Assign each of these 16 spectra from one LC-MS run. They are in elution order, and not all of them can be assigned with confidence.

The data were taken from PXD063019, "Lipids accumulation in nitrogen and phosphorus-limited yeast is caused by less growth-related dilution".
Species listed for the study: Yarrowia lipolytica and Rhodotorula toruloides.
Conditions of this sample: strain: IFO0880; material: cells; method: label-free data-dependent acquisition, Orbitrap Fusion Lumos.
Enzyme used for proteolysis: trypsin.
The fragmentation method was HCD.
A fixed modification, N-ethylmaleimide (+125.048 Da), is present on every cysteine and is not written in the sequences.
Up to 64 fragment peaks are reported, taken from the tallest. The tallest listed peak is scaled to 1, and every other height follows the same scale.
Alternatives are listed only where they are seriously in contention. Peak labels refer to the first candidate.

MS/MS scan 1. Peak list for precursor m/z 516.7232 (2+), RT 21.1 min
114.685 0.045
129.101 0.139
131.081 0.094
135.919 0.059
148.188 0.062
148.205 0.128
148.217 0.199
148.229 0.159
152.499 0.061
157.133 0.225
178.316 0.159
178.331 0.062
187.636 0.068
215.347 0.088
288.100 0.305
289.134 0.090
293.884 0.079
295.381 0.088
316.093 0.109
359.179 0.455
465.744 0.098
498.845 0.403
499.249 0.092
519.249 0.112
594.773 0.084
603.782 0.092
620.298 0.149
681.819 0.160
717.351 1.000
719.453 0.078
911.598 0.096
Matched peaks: 519.249 [y5], 620.298 [y6 +T], 717.351 [y7 +P], 359.179 [y7^2+], 316.093 [b2 +SC], 288.100 [a2]
Candidates:
1) SCPTDSAAR: leaning, 70%

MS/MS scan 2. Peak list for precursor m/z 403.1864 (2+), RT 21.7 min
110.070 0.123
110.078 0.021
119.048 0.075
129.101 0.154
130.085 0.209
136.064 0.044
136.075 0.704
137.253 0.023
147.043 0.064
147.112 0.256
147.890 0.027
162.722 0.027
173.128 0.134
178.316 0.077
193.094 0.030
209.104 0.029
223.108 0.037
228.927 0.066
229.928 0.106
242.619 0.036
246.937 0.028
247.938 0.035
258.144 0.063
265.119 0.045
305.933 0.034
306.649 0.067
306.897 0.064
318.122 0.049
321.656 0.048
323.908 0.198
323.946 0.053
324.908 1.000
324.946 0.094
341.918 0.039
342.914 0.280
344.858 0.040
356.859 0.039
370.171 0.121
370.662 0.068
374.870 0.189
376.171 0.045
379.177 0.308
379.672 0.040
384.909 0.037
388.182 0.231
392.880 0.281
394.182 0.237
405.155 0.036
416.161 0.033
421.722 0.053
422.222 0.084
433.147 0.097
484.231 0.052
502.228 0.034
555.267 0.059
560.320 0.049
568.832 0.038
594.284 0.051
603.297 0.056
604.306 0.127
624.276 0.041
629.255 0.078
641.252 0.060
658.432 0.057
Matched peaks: -
Candidates: none found

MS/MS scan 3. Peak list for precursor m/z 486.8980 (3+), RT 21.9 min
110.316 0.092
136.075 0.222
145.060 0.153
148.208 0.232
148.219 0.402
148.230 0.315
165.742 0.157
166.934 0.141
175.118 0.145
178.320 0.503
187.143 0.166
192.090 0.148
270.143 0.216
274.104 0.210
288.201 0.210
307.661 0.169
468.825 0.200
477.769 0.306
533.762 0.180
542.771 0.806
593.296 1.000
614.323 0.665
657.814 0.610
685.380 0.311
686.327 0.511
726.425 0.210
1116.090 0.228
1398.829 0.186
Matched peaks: 175.118 [y1 +R], 542.771 [y9^2+], 593.296 [y10^2+ +T], 657.814 [y11^2+ +E], 686.327 [y12^2+ +G], 145.060 [b2 +SG], 274.104 [b3 +E], 533.762 [y9-H2O^2+], 136.075 [Imm-Y]
Candidates:
1) SGETISSTDYSRR: fairly confident, 90%
Matched intensity: 44%

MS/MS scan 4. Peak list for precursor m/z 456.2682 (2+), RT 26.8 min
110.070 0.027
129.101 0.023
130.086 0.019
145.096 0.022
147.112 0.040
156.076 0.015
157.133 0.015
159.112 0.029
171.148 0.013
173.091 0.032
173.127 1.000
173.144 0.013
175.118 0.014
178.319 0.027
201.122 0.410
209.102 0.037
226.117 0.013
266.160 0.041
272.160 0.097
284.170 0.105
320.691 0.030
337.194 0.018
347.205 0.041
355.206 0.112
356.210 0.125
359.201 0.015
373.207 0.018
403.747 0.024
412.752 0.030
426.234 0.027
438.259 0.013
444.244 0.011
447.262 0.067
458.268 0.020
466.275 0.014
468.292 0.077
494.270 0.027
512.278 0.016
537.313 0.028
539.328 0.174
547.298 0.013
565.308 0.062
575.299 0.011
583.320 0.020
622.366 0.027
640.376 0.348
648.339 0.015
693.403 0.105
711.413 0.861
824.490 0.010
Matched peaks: 175.118 [y1 +R], 539.328 [y5], 320.691 [y6^2+ +T], 711.413 [y7 +A], 356.210 [y7^2+], 201.122 [b2 +TV], 272.160 [b3 +A], 373.207 [b4 +T], 693.403 [y7-H2O], 347.205 [y7-H2O^2+], 173.127 [a2], 447.262 [prec-H2O^2+], 145.096 [int. AT-CO], 173.091 [int. AT]
Candidates:
1) TVATIGPPR: leaning, 80%

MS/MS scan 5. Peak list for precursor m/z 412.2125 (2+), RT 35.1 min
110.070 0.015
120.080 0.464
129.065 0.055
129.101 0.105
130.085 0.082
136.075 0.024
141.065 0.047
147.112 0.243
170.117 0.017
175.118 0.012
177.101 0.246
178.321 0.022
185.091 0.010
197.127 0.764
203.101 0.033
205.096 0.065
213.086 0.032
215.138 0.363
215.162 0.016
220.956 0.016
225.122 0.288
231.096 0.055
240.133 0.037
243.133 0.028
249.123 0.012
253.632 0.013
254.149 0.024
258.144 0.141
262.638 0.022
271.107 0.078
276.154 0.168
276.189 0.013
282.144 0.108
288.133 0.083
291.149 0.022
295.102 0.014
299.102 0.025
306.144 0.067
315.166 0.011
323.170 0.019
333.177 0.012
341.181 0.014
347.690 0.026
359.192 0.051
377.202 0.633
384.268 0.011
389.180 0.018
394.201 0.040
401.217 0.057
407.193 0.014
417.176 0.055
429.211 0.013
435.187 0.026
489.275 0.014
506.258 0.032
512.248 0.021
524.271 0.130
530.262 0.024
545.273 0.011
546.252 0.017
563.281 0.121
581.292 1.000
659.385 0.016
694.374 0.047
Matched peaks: 147.112 [y1 +K], 276.154 [y2 +E], 377.202 [y3 +T], 524.271 [y4 +F], 262.638 [y4^2+], 581.292 [y5 +G], 291.149 [y5^2+], 694.374 [y6 +L], 347.690 [y6^2+], 243.133 [b2 +EL], 129.101 [y1-H2O], 130.085 [y1-NH3], 258.144 [y2-H2O], 359.192 [y3-H2O], 506.258 [y4-H2O], 253.632 [y4-H2O^2+], 563.281 [y5-H2O], 225.122 [b2-H2O], 282.144 [b3-H2O], 429.211 [b4-H2O], 530.262 [b5-H2O], 215.138 [a2], 177.101 [int. GF-CO], 203.101 [int. TE-CO], 205.096 [int. GF], 213.086 [int. TE-H2O], 231.096 [int. TE], 249.123 [int. FT], 288.133 [int. GFT-H2O], 306.144 [int. GFT], 435.187 [int. GFTE], 120.080 [Imm-F]
Candidates:
1) ELGFTEK: fairly confident, 95%
Matched intensity: 76%

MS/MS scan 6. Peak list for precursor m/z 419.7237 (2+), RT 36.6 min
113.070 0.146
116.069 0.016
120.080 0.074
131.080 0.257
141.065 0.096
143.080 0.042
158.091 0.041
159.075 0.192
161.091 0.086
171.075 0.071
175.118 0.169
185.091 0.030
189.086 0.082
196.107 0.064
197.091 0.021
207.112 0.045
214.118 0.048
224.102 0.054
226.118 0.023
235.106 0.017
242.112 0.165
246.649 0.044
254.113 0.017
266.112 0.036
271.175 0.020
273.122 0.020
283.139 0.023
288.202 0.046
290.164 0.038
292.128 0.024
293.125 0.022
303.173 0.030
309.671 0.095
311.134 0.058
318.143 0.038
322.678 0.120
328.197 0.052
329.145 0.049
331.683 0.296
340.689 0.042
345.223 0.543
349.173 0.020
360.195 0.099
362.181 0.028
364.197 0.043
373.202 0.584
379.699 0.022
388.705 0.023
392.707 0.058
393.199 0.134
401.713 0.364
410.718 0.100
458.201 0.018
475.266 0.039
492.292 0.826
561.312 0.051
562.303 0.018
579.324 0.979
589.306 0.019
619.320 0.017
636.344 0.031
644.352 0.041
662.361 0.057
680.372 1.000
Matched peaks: 175.118 [y1 +R], 288.202 [y2 +L], 345.223 [y3 +G], 492.292 [y4 +F], 246.649 [y4^2+], 579.324 [y5 +S], 290.164 [y5^2+], 680.372 [y6 +T], 340.689 [y6^2+], 159.075 [b2 +GT], 158.091 [y1-NH3], 271.175 [y2-NH3], 328.197 [y3-NH3], 475.266 [y4-NH3], 561.312 [y5-H2O], 562.303 [y5-NH3], 662.361 [y6-H2O], 331.683 [y6-H2O^2+], 141.065 [b2-H2O], 242.112 [b3-H2O], 329.145 [b4-H2O], 131.080 [a2], 410.718 [prec-H2O^2+], 161.091 [int. TS-CO], 171.075 [int. TS-H2O], 189.086 [int. TS], 207.112 [int. SF-CO], 235.106 [int. SF], 292.128 [int. SFG], 120.080 [Imm-F]
Candidates:
1) GTTSFGLR: fairly confident, 95%
Matched intensity: 70%

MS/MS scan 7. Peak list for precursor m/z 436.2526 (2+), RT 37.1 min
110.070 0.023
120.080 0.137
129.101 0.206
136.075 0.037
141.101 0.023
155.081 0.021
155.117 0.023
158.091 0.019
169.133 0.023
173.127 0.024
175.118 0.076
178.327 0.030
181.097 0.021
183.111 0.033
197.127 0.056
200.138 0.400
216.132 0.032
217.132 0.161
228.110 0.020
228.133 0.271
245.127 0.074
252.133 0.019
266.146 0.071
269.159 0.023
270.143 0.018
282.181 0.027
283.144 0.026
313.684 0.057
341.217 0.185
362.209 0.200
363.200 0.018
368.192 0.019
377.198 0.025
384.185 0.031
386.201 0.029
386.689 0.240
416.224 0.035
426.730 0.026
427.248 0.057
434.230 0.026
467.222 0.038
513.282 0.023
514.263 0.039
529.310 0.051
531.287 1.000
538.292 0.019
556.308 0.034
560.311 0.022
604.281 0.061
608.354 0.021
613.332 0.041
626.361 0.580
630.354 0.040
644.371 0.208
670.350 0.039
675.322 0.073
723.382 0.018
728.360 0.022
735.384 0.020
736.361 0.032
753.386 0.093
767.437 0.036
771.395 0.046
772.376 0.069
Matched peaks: 175.118 [y1 +R], 434.230 [y4 +STA], 531.287 [y5 +P], 266.146 [y5^2+], 644.371 [y6 +I], 228.133 [b2 +NL], 341.217 [b3 +I], 158.091 [y1-NH3], 416.224 [y4-H2O], 513.282 [y5-H2O], 514.263 [y5-NH3], 313.684 [y6-H2O^2+], 200.138 [a2], 427.248 [prec-H2O^2+]
Candidates:
1) NLIPSTAR: leaning, 75%

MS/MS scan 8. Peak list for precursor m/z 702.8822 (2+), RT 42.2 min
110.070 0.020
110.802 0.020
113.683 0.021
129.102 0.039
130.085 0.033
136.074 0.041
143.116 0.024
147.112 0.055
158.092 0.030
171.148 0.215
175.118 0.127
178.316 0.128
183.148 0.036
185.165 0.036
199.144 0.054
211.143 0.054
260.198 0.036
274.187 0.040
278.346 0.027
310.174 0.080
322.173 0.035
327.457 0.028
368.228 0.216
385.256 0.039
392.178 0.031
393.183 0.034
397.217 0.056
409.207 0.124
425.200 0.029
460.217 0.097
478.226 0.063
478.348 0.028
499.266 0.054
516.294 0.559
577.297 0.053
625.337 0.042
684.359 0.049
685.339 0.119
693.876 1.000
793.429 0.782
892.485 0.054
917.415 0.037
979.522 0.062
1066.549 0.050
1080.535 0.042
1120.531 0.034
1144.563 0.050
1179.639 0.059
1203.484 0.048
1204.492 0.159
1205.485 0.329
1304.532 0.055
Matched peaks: 175.118 [y1 +R], 625.337 [y6], 793.429 [y8 +PA], 397.217 [y8^2+], 892.485 [y9 +V], 979.522 [y10 +S], 1066.549 [y11 +S], 1179.639 [y12 +L], 158.092 [y1-NH3], 322.173 [b3-NH3], 409.207 [b4-NH3], 693.876 [prec-H2O^2+], 183.148 [int. PL-CO], 211.143 [int. PL]
Candidates:
1) QPLSSVPAPANPAR: confident, 98%
Matched intensity: 45%

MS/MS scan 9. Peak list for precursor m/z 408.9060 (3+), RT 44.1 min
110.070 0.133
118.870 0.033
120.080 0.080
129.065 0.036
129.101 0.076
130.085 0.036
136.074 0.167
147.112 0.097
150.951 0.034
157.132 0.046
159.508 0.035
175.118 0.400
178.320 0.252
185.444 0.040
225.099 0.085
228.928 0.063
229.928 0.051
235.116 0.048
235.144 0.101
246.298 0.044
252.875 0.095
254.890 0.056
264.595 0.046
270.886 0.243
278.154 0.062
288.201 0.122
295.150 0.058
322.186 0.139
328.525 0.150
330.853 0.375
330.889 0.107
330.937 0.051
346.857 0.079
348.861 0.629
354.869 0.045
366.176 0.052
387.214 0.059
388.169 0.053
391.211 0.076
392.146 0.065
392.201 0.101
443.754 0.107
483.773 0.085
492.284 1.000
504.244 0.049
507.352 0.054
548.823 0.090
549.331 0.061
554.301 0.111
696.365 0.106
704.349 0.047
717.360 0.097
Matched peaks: 175.118 [y1 +R], 288.201 [y2 +L], 387.214 [y6^2+], 443.754 [y7^2+ +L], 492.284 [y8^2+ +P], 328.525 [y8^3+], 548.823 [y9^2+ +I], 129.065 [b2 +GA], 483.773 [y8-NH3^2+], 696.365 [int. PLRAEE]
Candidates:
1) GAIPLRAEELR: fairly confident, 90%
Matched intensity: 34%

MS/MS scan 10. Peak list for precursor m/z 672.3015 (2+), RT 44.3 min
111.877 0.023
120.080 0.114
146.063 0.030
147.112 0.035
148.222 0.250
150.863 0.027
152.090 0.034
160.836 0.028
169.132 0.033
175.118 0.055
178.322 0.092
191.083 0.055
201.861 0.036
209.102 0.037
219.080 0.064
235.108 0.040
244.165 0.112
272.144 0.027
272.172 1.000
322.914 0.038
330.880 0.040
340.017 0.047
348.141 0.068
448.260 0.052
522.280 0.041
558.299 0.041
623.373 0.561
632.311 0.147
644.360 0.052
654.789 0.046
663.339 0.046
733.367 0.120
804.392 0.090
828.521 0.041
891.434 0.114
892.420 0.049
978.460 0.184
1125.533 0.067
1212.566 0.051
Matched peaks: 147.112 [y1 +K], 632.311 [y5], 733.367 [y6 +T], 804.392 [y7 +A], 891.434 [y8 +S], 978.460 [y9 +S], 1125.533 [y10 +F], 1212.566 [y11 +S], 219.080 [b2 +MS], 348.141 [b3-H2O], 191.083 [a2], 120.080 [Imm-F]
Candidates:
1) MSFSSATPEQMK: confident, 99%
Matched intensity: 28%

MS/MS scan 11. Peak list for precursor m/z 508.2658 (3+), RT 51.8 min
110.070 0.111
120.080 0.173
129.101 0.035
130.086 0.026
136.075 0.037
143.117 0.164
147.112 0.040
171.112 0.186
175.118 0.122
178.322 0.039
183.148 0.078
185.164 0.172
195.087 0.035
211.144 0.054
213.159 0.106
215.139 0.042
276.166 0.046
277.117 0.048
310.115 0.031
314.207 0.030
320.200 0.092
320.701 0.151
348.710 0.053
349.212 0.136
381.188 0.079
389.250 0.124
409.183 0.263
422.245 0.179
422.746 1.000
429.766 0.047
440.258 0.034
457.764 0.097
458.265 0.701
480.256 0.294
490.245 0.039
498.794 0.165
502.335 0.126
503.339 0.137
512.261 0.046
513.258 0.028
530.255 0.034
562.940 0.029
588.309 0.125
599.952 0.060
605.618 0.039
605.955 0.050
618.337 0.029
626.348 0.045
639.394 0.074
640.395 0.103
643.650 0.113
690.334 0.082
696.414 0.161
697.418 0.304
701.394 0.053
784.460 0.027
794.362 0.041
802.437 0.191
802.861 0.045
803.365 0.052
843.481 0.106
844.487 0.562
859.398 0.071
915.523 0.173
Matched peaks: -
Candidates: no reliable match

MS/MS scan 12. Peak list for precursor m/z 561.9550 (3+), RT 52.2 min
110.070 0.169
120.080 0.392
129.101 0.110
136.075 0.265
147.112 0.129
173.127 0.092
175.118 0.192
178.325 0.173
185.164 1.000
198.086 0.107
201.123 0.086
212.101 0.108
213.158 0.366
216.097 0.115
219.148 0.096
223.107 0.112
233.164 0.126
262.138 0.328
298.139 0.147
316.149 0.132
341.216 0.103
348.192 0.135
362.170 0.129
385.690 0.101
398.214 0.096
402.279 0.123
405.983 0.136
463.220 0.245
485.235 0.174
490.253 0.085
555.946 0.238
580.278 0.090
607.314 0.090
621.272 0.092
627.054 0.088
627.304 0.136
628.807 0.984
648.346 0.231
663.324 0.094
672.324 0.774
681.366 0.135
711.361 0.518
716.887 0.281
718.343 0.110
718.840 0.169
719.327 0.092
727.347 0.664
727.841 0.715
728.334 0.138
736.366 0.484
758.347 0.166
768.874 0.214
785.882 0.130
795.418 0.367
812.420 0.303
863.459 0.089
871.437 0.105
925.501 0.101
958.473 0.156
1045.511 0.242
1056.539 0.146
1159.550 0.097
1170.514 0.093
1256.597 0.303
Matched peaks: -
Candidates: not identified

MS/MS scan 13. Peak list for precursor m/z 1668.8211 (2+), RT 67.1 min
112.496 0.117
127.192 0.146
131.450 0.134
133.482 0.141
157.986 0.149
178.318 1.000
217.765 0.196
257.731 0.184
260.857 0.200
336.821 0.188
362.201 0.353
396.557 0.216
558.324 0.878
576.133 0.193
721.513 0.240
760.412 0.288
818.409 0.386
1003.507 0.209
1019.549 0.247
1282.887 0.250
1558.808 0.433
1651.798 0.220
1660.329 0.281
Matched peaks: 362.201 [y4], 558.324 [y6 +PV], 760.412 [y8 +TT], 1019.549 [y11 +TGT], 1558.808 [y17], 818.409 [b8], 1660.329 [prec-NH3^2+]
Candidates:
1) LGTSSLMQPNAFAGTSGGTPTGANVTGTTTPVTGGK: tentative, 60%

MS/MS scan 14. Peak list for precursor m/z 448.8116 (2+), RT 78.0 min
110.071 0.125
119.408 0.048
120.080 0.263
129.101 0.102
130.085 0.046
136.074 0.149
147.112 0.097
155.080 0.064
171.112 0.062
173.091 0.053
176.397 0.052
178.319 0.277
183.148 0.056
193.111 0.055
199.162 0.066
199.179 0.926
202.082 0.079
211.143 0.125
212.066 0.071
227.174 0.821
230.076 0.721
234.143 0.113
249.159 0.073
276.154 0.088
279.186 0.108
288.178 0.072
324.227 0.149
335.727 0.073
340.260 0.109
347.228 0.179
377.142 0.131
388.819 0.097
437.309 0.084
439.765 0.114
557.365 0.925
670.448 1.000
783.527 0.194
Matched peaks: 147.112 [y1 +K], 557.365 [y5], 279.186 [y5^2+], 670.448 [y6 +L], 335.727 [y6^2+], 783.527 [y7 +L], 227.174 [b2 +LL], 340.260 [b3 +L], 129.101 [y1-H2O], 130.085 [y1-NH3], 199.179 [a2], 183.148 [int. PL-CO], 211.143 [int. PL]
Candidates:
1) LLLVTPLK: tentative, 55%

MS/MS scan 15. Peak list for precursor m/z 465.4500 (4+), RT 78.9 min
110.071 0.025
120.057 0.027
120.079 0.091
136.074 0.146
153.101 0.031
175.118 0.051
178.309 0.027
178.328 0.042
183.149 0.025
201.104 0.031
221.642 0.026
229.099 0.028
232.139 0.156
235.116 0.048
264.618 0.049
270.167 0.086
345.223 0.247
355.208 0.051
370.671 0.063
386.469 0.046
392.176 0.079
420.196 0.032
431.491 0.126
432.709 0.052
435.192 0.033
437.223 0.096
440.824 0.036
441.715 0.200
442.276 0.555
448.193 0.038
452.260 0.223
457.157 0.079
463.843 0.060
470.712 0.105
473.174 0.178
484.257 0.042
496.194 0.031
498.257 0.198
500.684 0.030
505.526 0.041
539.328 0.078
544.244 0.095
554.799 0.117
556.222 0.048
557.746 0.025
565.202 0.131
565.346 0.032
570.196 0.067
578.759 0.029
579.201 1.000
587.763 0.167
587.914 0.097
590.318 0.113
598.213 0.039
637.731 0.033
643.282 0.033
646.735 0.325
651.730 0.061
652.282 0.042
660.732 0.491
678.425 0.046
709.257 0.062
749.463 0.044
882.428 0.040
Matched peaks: -
Candidates: not identified

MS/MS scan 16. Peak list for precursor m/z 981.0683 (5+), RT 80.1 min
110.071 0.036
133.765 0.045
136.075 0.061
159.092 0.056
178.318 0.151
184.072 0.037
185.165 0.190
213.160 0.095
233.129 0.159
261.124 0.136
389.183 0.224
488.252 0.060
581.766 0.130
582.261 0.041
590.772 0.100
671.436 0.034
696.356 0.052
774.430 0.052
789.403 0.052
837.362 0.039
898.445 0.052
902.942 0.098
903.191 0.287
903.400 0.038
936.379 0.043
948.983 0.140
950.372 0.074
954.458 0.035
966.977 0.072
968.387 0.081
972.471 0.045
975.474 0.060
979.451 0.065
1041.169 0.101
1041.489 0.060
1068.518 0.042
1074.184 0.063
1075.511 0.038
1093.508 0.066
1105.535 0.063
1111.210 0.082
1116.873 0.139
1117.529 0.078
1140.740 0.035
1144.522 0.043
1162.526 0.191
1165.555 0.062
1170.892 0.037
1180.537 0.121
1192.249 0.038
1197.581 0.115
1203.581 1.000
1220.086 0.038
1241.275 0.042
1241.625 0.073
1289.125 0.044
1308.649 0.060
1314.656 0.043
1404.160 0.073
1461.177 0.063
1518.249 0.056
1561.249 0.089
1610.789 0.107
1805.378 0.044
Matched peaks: -
Candidates: unknown